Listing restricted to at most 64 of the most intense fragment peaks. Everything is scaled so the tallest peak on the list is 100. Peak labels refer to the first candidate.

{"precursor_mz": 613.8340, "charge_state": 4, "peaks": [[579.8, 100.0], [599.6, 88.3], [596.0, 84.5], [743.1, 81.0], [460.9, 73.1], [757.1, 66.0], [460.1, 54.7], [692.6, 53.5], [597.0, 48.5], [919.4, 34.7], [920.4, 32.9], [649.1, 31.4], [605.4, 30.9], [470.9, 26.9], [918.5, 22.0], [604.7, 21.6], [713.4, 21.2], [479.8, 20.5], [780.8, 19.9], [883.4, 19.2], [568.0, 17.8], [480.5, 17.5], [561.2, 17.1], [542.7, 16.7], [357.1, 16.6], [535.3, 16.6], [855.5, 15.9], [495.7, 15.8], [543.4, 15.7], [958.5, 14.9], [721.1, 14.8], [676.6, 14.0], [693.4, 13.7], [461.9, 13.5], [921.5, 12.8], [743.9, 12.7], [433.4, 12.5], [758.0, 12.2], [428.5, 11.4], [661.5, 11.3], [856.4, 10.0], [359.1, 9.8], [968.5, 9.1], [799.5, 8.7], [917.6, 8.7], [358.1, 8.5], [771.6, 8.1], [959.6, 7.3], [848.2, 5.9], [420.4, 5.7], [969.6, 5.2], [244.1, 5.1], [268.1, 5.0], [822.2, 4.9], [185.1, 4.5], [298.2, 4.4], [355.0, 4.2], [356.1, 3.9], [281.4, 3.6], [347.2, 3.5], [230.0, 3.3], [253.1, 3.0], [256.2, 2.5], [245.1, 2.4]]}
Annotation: y_10++ 599.6; y_13++ 743.1; y_19+++ 757.1; y_12++ 692.6; y_11++ 649.1; y_20+++ 780.8; y_7 883.4; b_9++ 535.3; b_7 855.5; b_7++ 428.5; b_7 iso1 856.4; b_8 968.5; y_14++ 799.5; b_8 iso1 969.6; b_2 185.1; b_3 298.2
Peptide call: IALQDKE[Carbamidomethyl]ITSVLSNLHESNKR (long shot); alternatively IALQD[Carbamidomethyl]KEITSVLSNLHESNKR (long shot); alternatively IALQDK[Carbamidomethyl]EITSVLSNLHESNKR (long shot)
These differ only in where the modification sits.
Precursor neutral mass: 2451.307 Da

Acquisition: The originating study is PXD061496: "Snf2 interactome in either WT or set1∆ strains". Biological source: Saccharomyces cerevisiae. Sample conditions: material: Snf2-GFP affinity purification; extract: GFP nanobody pull-down, in-gel trypsin digest. Protease used: trypsin. Measured on Orbitrap Fusion. Low-resolution MS/MS; allow 0.5 m/z on fragment masses.